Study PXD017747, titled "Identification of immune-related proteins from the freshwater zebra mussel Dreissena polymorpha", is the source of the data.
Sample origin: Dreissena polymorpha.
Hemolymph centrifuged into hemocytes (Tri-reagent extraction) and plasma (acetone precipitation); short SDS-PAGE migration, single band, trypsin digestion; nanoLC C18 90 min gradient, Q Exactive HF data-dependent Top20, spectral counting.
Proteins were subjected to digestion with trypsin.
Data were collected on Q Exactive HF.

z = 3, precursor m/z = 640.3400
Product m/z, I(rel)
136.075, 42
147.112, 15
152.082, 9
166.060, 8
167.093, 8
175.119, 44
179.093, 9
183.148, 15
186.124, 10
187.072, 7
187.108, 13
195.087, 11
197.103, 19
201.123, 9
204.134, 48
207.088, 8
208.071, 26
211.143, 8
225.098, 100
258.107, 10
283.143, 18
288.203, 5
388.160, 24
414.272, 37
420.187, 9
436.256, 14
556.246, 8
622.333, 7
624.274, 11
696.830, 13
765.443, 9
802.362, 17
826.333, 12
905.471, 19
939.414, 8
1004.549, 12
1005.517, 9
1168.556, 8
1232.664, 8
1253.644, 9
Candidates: unknown
Observed mass: 1917.998 Da